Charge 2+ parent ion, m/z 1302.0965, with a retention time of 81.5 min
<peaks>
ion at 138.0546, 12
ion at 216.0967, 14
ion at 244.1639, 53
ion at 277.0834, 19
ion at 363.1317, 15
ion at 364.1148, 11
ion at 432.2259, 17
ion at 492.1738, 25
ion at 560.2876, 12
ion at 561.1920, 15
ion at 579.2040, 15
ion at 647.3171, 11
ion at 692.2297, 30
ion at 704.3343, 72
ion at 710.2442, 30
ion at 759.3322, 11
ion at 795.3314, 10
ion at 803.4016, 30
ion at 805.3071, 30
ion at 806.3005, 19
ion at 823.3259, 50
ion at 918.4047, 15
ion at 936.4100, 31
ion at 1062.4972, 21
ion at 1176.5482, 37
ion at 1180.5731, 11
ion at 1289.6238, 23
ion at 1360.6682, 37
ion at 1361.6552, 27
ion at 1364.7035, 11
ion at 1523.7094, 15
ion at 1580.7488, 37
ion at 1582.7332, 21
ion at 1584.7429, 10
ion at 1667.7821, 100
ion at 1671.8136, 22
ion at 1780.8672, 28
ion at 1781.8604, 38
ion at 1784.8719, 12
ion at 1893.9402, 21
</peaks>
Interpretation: SQM[+15.9949]ESMLISGYALNC[+57.0215]VVGSQGMPK (99%)
PTMs: oxidation on M3 and carbamidomethylation on C15; Taxon: Homo sapiens; Observed mass: 2602.178 Da; Residues the ladder does not order: S1-Q2, C15-V16, G21-M22, P23-K24
Peaks accounted for:
<peaks>
ion at 138.0546, 12 <n/a>
ion at 216.0967, 14 <b2>
ion at 244.1639, 53 <y2>
ion at 277.0834, 19 <internal-M[+15.9949]E>
ion at 363.1317, 15 <b3>
ion at 364.1148, 11 <internal-M[+15.9949]ES>
ion at 432.2259, 17 <y4>
ion at 492.1738, 25 <b4>
ion at 560.2876, 12 <y5>
ion at 561.1920, 15 <b5-H2O>
ion at 579.2040, 15 <b5>
ion at 647.3171, 11 <y6>
ion at 692.2297, 30 <b6-H2O>
ion at 704.3343, 72 <y7>
ion at 710.2442, 30 <b6>
ion at 759.3322, 11 <b7-CH4SO>
ion at 795.3314, 10 <a7>
ion at 803.4016, 30 <y8>
ion at 805.3071, 30 <b7-H2O>
ion at 806.3005, 19 <b7-NH3>
ion at 823.3259, 50 <b7>
ion at 918.4047, 15 <b8-H2O>
ion at 936.4100, 31 <b8>
ion at 1062.4972, 21 <y10>
ion at 1176.5482, 37 <y11>
ion at 1180.5731, 11 <n/a>
ion at 1289.6238, 23 <y12>
ion at 1360.6682, 37 <y13>
ion at 1361.6552, 27 <n/a>
ion at 1364.7035, 11 <n/a>
ion at 1523.7094, 15 <y14>
ion at 1580.7488, 37 <y15>
ion at 1582.7332, 21 <n/a>
ion at 1584.7429, 10 <n/a>
ion at 1667.7821, 100 <y16>
ion at 1671.8136, 22 <n/a>
ion at 1780.8672, 28 <y17>
ion at 1781.8604, 38 <y17 M+1>
ion at 1784.8719, 12 <n/a>
ion at 1893.9402, 21 <y18>
</peaks>

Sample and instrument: The specimen is from Homo sapiens. Proteins were digested with trypsin. These are HCD spectra.